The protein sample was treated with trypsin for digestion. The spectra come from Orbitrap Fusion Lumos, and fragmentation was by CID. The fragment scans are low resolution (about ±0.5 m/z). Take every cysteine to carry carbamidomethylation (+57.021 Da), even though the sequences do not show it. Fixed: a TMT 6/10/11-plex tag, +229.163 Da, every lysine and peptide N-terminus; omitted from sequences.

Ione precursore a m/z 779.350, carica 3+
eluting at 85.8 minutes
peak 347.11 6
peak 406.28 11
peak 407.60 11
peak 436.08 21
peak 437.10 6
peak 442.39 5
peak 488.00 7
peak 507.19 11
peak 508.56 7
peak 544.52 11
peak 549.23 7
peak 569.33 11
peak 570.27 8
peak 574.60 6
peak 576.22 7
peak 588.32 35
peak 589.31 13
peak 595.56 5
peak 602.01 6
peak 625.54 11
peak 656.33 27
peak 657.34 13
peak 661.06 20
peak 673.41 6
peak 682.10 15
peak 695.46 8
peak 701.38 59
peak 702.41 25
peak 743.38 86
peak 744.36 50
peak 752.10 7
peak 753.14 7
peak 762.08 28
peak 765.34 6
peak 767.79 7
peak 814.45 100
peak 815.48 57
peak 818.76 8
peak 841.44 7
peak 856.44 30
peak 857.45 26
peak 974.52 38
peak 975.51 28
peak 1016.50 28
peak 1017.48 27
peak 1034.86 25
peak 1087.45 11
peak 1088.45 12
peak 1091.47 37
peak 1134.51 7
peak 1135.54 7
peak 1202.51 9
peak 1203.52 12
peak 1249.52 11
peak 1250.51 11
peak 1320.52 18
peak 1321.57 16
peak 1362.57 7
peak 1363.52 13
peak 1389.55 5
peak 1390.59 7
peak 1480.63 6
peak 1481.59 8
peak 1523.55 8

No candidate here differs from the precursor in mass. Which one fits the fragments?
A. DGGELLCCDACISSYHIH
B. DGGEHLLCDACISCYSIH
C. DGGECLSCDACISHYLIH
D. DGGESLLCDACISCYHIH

Answer: A (DGGELLCCDACISSYHIH). Matched fragment ions of the b and y series: 25 for A, 3 for B, 4 for C and 5 for D.

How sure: secure, 99%
Fragment ions:
  406.28 y3+
  544.52 y9++
  569.33 y4+
  588.32 b4+
  589.31 b4+ isotope
  602.01 y10++
  625.54 b9++
  656.33 y5+
  657.34 y5+ isotope
  661.06 b10++
  682.10 y11++
  701.38 b5+
  702.41 b5+ isotope
  743.38 y6+
  744.36 y6+ isotope
  762.08 y12++
  814.45 b6+
  815.48 b6+ isotope
  818.76 y13++
  856.44 y7+
  974.52 b7+
  975.51 b7+ isotope
  1016.50 y8+
  1034.86 b16++
  1087.45 y9+
  1091.47 b17++
  1134.51 b8+
  1202.51 y10+
  1249.52 b9+
  1250.51 b9+ isotope
  1320.52 b10+
  1321.57 b10+ isotope
  1362.57 y11+
  1480.63 b11+